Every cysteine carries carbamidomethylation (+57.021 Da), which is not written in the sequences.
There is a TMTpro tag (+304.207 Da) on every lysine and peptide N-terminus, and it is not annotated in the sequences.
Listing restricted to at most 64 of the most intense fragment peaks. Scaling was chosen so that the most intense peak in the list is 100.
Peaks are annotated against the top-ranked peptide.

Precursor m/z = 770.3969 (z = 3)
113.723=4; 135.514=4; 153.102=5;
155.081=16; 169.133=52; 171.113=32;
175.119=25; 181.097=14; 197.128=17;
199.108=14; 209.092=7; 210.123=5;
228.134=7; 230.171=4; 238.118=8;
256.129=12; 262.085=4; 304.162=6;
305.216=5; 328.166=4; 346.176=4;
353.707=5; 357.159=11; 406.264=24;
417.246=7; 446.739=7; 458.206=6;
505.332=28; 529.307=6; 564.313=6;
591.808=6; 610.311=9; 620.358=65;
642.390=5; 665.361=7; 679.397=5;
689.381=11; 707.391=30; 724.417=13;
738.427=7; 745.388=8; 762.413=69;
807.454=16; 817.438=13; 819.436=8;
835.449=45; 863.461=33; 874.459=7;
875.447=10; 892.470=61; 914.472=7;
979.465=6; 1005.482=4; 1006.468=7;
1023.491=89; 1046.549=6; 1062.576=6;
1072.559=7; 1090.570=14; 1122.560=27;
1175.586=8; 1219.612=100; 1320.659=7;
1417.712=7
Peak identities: 175.119 y(1)+ +R, 304.162 y(2)+ +E, 417.246 y(3)+ +L, 564.313 y(4)+ +F, 665.361 y(5)+ +T, 762.413 y(6)+ +P, 863.461 y(7)+ +T, 1023.491 y(8)+ +C, 1122.560 y(9)+ +V, 1219.612 y(10)+ +P, 610.311 y(10)++, 1320.659 y(11)+ +T, 1417.712 y(12)+ +P, 406.264 b(1)+ +T, 505.332 b(2)+ +V, 620.358 b(3)+ +D, 707.391 b(4)+ +S, 835.449 b(5)+ +Q, 892.470 b(6)+ +G, 1090.570 b(8)+ +PT, 745.388 y(6)-NH3+, 1005.482 y(8)-H2O+, 1006.468 y(8)-NH3+, 689.381 b(4)-H2O+, 817.438 b(5)-H2O+, 874.459 b(6)-H2O+, 875.447 b(6)-NH3+, 1072.559 b(8)-H2O+, 679.397 a(4)+, 807.454 a(5)+, 1062.576 a(8)+, 155.081 internal GP, 169.133 internal PV-CO, 171.113 internal PT-CO, 181.097 internal PT-H2O, 197.128 internal PV, 199.108 internal PT, 238.118 internal GPT-H2O, 256.129 internal GPT, 262.085 internal CT, 328.166 internal PTF-H2O, 346.176 internal PTF, 357.159 internal PVC, 458.206 internal TPVC, 305.216 tag ion
Best candidate: TVDSQGPTPVCTPTFLER 99%
Chemical formula: C94[13C]7H162N24[15N]2O33S
Monoisotopic mass: 2308.1694 Da
Precursor error: -0.2 ppm
Matched intensity: 89%
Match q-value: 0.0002
Species: Homo sapiens
Order not fixed by the main ion series: none

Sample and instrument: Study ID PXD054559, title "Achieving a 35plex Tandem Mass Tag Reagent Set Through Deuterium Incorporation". Sample: Homo sapiens. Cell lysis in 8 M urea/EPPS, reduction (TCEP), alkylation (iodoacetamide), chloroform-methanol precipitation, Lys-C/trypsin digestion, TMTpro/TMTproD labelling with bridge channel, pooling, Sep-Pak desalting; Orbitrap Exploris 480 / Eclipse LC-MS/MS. Enzyme: trypsin. Fragmentation used: HCD.